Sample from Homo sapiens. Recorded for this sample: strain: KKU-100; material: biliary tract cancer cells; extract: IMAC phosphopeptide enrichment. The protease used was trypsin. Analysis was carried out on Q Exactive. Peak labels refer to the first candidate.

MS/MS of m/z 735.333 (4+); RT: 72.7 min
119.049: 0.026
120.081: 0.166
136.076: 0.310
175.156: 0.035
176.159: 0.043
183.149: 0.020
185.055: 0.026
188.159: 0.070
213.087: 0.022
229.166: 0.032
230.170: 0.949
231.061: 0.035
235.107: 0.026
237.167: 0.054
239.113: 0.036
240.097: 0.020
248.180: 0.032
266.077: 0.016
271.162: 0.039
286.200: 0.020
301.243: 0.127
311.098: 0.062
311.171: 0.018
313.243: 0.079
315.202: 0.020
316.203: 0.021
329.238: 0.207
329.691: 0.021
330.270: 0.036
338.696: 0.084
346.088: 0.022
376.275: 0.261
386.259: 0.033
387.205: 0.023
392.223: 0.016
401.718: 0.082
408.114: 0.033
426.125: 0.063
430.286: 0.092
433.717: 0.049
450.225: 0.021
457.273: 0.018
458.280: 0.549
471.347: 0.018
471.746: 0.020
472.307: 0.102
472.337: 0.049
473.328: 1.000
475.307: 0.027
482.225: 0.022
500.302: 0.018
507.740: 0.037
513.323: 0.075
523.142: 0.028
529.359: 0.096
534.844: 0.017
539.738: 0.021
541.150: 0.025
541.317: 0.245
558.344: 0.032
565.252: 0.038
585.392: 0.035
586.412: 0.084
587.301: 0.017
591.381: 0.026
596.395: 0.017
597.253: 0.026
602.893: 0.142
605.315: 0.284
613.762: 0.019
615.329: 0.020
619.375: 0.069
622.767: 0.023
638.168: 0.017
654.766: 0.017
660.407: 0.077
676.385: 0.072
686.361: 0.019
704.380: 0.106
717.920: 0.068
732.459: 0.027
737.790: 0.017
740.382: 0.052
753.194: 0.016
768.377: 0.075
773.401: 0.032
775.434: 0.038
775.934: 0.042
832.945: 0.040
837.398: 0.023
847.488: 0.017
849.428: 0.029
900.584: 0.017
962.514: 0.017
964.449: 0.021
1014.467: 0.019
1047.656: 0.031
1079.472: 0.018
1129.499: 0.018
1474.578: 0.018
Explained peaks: {"120.081": "imm(F)", "136.076": "imm(Y)", "230.170": "cleaved tag", "231.061": "internal DD", "237.167": "y2++", "301.243": "a1", "329.238": "b1", "346.088": "internal DDD", "376.275": "y1", "430.286": "a2", "458.280": "b2", "471.347": "internal K(tmt)L", "472.307": "internal NK(tmt)", "472.337": "y4++", "473.328": "y2", "529.359": "y5++", "541.317": "b3-CH4SO", "585.392": "internal NK(tmt)L", "586.412": "y3", "587.301": "b3-H2O", "602.893": "y6++", "605.315": "b3", "619.375": "internal FNK(tmt)", "660.407": "y7++", "704.380": "b4-CH4SO", "717.920": "y8++", "732.459": "internal FNK(tmt)L", "740.382": "a4", "768.377": "b4", "775.434": "y9++", "775.934": "y9++ M+1", "832.945": "y10++", "837.398": "b5-H3PO4"}
Candidate peptides:
1. (tmt)-VEM(ox)YS(ph)GS(ph)DDDDDFNK(tmt)LPK(tmt), 98%
Modifications: a TMT 6/10/11-plex tag on the N-terminus, oxidation on M3, phosphorylation on S5, phosphorylation on S7, a TMT 6/10/11-plex tag on K15 and a TMT 6/10/11-plex tag on K18; Elemental formula: C112[13C]12H193N24[15N]3O48P2S; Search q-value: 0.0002; Protein match: Eukaryotic translation initiation factor 5B (EIF5B, O60841); Position in protein: 131-148; Species: Homo sapiens; Observed mass: 2937.303 Da